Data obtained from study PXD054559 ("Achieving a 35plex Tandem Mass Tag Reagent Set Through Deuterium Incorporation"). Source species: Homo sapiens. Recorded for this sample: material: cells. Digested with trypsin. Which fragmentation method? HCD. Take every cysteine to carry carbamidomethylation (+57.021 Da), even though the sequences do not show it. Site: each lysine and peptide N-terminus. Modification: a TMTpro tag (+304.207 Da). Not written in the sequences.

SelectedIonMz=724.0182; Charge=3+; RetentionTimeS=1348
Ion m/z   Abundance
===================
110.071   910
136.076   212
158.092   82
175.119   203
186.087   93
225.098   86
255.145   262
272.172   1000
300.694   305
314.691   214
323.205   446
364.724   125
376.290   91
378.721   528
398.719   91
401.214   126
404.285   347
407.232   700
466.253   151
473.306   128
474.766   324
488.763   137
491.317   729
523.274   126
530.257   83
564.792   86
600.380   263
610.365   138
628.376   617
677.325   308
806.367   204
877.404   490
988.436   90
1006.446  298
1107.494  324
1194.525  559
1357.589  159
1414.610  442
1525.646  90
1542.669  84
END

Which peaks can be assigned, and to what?
immonium H = 110.071; immonium Y = 136.076; y1-NH3 = 158.092; y1 = 175.119; internal-QG = 186.087; internal-SH = 225.098; y2-NH3 = 255.145; y2 = 272.172; b3^2 = 314.691; a1 = 376.290; b4^2 = 378.721; b5-NH3^2 = 398.719; y3 = 401.214; b1 = 404.285; b5^2 = 407.232; b2-H2O = 473.306; b6^2 = 488.763; b2 = 491.317; b7-H2O^2 = 523.274; y4 = 530.257; a3 = 600.380; b3-H2O = 610.365; b3 = 628.376; y5 = 677.325; y6 = 806.367; y7 = 877.404; y8-H2O = 988.436; y8 = 1006.446; y9 = 1107.494; y10 = 1194.525; y11 = 1357.589; y12 = 1414.610; y13-NH3 = 1525.646; y13 = 1542.669

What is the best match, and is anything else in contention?
VSHQGYSTEAEFEEPR
Assignment confidence: secure